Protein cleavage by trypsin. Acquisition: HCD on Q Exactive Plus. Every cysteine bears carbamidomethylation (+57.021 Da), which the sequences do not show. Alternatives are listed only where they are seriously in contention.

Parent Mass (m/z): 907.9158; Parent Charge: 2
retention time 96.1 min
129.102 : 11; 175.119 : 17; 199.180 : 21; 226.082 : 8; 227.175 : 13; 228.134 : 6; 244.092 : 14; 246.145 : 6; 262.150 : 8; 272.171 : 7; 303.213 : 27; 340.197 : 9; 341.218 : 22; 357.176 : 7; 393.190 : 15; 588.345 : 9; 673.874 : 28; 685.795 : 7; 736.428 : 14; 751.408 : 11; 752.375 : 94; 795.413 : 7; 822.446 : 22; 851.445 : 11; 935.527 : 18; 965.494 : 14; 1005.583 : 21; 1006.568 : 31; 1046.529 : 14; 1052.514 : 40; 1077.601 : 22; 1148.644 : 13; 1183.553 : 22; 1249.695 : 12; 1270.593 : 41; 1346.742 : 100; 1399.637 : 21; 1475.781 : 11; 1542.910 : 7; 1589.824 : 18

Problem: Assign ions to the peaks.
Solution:
y1 +R	175.119
y2 +S	262.150
y3 +M	393.190
y6 +PYV	752.375
y7 +V	851.445
y8 +N	965.494
y9 +S	1052.514
y10 +M	1183.553
y11 +S	1270.593
y12 +E	1399.637
b3 +VAG	228.134

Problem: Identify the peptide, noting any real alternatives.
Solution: VAGGMESMSNVPYVMSR (99%)

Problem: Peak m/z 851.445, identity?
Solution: The peak at m/z 851.445 is assigned to y7, which represents the last 7 residues (VPYVMSR), charge 1+.

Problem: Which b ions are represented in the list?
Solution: b3.

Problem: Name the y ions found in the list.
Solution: y1, y2, y3, y6, y7, y8, y9, y10, y11 and y12.

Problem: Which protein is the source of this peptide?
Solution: Acetyl-CoA acetyltransferase, mitochondrial (Acat1, Q8QZT1), residues 146 to 162.